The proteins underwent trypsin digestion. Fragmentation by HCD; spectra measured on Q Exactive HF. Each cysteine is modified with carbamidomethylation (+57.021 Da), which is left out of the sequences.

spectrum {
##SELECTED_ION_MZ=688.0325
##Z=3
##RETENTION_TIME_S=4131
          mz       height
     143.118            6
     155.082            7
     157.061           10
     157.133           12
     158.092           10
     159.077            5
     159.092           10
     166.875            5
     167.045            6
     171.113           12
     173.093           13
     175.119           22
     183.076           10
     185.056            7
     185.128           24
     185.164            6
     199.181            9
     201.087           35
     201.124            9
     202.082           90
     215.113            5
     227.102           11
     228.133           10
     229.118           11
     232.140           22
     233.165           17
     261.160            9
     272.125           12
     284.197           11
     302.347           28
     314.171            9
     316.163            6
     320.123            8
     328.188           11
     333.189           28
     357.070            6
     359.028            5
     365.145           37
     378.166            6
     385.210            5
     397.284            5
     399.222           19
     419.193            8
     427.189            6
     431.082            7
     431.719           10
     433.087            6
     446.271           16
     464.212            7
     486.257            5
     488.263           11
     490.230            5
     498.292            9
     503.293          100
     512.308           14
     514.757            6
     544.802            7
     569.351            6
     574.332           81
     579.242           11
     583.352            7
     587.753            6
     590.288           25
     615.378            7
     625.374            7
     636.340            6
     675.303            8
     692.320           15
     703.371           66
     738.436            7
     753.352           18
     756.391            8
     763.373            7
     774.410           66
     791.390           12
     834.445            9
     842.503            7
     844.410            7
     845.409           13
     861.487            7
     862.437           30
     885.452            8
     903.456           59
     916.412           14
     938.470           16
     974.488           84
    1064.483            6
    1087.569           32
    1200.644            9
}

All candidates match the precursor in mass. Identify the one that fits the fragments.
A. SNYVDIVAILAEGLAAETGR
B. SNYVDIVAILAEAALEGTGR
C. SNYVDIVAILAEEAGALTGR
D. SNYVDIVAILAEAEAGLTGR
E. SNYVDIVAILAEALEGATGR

D fits best. The b and y ions that match come to 16 for A, 17 for B, 18 for C, 20 for D and 18 for E.

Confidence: 99%
Ion assignments: 143.118 -> internal-VA-CO, 157.133 -> internal-AI-CO, 158.092 -> y1-NH3, 159.077 -> internal-TG, 171.113 -> internal-VA, 173.093 -> internal-AE-CO, 175.119 -> y1, 183.076 -> internal-AE-H2O, 185.056 -> b2-NH3, 185.128 -> internal-AI, 201.087 -> internal-AE, 201.124 -> internal-DI-CO, 202.082 -> b2, 215.113 -> y2-NH3, 229.118 -> internal-DI, 232.140 -> y2, 272.125 -> internal-AEA, 284.197 -> internal-IVA, 314.171 -> internal-LAE, 316.163 -> y3-NH3, 328.188 -> internal-VDI, 333.189 -> y3, 365.145 -> b3, 378.166 -> internal-YVD, 385.210 -> internal-LAEA, 397.284 -> internal-IVAI, 399.222 -> internal-DIVA, 446.271 -> y4, 464.212 -> b4, 503.293 -> y5, 574.332 -> y6, 579.242 -> b5, 636.340 -> y13 2+, 675.303 -> b6-NH3, 692.320 -> b6, 703.371 -> y7, 756.391 -> y8-H2O, 774.410 -> y8, 791.390 -> b7, 844.410 -> b8-H2O, 845.409 -> b8-NH3, 862.437 -> b8, 885.452 -> y9-H2O, 903.456 -> y9, 974.488 -> y10, 1087.569 -> y11, 1200.644 -> y12